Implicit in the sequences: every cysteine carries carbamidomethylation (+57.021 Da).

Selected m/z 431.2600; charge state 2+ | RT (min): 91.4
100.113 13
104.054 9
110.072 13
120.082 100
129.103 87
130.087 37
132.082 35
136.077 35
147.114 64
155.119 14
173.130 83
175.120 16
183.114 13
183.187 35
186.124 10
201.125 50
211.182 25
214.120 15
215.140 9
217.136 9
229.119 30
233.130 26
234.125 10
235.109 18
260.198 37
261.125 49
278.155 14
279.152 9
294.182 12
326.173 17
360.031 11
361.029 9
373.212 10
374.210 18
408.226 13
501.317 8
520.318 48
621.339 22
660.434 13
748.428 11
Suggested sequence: LDIPYIK
Match probability: 98%
Calculated mass: 860.5008 Da | Mass error: +5.4 ppm | Intensity explained: 41% | Bonds covered: 5 of 6 | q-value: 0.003 | Protein match: rRNA methyltransferase 1, mitochondrial (CAALFM_C204820WA, A0A1D8PHA0) | Organism: Candida albicans | Residues the ladder does not order: P4-Y5
Peak identities:
100.113 13 none
104.054 9 none
110.072 13 none
120.082 100 none
129.103 87 y1-H2O
130.087 37 y1-NH3
132.082 35 none
136.077 35 imm. Y
147.114 64 y1
155.119 14 none
173.130 83 none
175.120 16 none
183.114 13 none
183.187 35 none
186.124 10 none
201.125 50 a2
211.182 25 none
214.120 15 none
215.140 9 none
217.136 9 none
229.119 30 b2
233.130 26 none
234.125 10 none
235.109 18 none
260.198 37 y2
261.125 49 none
278.155 14 none
279.152 9 none
294.182 12 none
326.173 17 internal-DIP
360.031 11 none
361.029 9 none
373.212 10 none
374.210 18 internal-IPY
408.226 13 none
501.317 8 none
520.318 48 y4
621.339 22 none
660.434 13 none
748.428 11 y6

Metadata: Biological source: Candida albicans. Recorded for this sample: material: isolated mitochondria; extract: FASP trypsin digest. Protease for the digest: trypsin. The instrument was LTQ Orbitrap Elite, and the fragmentation method was HCD.